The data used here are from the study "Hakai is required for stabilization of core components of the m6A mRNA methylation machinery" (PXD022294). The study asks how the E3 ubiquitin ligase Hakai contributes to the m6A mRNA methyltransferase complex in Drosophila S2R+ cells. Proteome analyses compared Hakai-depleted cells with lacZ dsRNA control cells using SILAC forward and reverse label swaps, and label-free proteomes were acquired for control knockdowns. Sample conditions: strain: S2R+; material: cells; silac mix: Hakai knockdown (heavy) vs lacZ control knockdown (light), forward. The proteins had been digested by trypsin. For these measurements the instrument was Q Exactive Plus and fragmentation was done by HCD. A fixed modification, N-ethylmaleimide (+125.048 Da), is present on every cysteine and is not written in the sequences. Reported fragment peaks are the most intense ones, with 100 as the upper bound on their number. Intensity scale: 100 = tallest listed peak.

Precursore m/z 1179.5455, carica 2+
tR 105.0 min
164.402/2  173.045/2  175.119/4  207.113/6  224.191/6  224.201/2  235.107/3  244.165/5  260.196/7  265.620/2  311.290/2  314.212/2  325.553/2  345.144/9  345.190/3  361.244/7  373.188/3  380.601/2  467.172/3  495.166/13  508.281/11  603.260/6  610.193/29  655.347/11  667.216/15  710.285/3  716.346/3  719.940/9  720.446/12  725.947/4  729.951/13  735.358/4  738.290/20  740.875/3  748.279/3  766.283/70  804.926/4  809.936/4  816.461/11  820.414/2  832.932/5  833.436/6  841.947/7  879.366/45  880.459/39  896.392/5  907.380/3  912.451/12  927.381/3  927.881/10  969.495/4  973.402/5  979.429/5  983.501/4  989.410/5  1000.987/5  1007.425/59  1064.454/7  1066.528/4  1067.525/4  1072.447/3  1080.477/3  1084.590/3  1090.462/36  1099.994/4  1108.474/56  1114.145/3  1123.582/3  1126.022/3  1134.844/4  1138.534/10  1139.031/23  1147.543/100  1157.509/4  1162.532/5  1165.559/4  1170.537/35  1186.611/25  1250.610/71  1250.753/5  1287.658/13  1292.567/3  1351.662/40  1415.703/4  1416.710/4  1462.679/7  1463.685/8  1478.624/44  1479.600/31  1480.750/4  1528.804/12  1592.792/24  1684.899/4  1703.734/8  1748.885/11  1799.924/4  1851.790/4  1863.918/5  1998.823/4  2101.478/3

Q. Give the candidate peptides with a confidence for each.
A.
#1 CEHDGVLQTPSGEPQFM[Oxidation]TIK	near certain, 99%

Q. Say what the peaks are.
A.
260.196 → y2
361.244 → y3
373.188 → internal-PQF
467.172 → a3
495.166 → b3
508.281 → y4
610.193 → b4
655.347 → y5
667.216 → b5
738.290 → a6
748.279 → b6-18
766.283 → b6
816.461 → y7-64
879.366 → b7
880.459 → y7
979.429 → a8
989.410 → b8-18
1000.987 → y18^2
1007.425 → b8
1066.528 → y9
1067.525 → y9+i
1080.477 → a9
1090.462 → b9-18
1108.474 → b9
1147.543 → p-64^2
1170.537 → p-18^2
1186.611 → y11-64
1250.610 → y11
1287.658 → y12-64
1292.567 → b11
1351.662 → y12
1462.679 → y13-17
1463.685 → y13-17+i
1478.624 → b13
1528.804 → y14-64
1592.792 → y14
1684.899 → y16-64
1703.734 → b15
1748.885 → y16
1799.924 → y17-64
1863.918 → y17

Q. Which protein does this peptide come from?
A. Eukaryotic translation initiation factor 3 subunit D-1 (eIF3d1, Q9VCK0), residues 382 to 401.

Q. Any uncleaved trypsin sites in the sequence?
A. No.

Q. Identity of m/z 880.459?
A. The peak at m/z 880.459 comes from y7, that is, the last 7 residues (PQFMTIK), charge 1+.